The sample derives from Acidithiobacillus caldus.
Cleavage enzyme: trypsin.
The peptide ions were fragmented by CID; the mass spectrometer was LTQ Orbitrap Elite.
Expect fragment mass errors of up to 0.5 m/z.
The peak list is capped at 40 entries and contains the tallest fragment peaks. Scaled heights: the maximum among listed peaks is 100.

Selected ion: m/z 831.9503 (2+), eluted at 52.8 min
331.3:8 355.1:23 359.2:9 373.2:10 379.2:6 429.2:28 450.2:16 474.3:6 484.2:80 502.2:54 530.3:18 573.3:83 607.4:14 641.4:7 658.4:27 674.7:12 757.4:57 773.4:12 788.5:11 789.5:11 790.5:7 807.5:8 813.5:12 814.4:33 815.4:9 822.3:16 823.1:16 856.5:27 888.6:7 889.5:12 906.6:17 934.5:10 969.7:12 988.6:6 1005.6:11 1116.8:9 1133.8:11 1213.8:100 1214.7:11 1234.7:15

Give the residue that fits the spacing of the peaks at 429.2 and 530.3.
Spacing 101.1 -> threonine (T), residue mass 101.0.

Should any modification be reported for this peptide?
No.

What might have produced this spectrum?
YTNAPFLVVQTPGQK (prob. 99%)

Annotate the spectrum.
429.2 [y4]; 530.3 [y5]; 658.4 [y6]; 757.4 [y7]; 856.5 [y8]; 969.7 [y9]; 1116.8 [y10]; 1213.8 [y11]; 607.4 [y11 2+]; 379.2 [b3]; 450.2 [b4]; 807.5 [b7]; 906.6 [b8]; 1005.6 [b9]; 1234.7 [b11]; 641.4 [y6-NH3]; 789.5 [b7-H2O]; 888.6 [b8-H2O]; 889.5 [b8-NH3]; 988.6 [b9-NH3]; 1214.7 [y11 13C]

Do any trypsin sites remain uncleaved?
Missed cleavages: none.

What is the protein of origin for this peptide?
Formate dehydrogenase (BAE27_00955, A0A1E7YQU5), residues 255 to 269; it is shared, with other genes numbering 1.

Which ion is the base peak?
m/z 1213.8 is due to y11, that is, the last 11 residues (PFLVVQTPGQK), charge 1+.